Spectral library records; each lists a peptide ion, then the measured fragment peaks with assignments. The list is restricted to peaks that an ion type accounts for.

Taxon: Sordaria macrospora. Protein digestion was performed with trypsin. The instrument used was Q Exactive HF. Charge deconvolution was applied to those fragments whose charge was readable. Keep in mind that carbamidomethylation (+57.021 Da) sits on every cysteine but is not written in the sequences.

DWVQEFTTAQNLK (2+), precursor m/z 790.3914
120.081: 21 [immonium F]; 129.102: 13 [y1-H2O]; 147.113: 9 [y1]; 159.091: 12 [immonium W]; 200.139: 6 [int VQ-CO]; 228.135: 14 [int VQ];
230.113: 10 [int QE-CO]; 258.110: 10 [int QE]; 260.197: 4 [y2]; 274.118: 66 [a2]; 284.100: 14 [b2-H2O]; 302.113: 100 [b2];
357.175: 6 [int VQE]; 374.240: 10 [y3]; 401.182: 15 [b3]; 485.270: 6 [y4-NH3]; 502.302: 11 [y4]; 573.334: 13 [y5];
674.384: 17 [y6]; 775.431: 30 [y7]; 922.498: 43 [y8]; 1033.531: 5 [y9-H2O]; 1034.518: 5 [y9-NH3]; 1051.542: 39 [y9];
1161.589: 19 [y10-H2O]; 1162.581: 24 [y10-NH3]; 1179.598: 34 [y10]; 1278.673: 9 [y11]
Reliability: 99%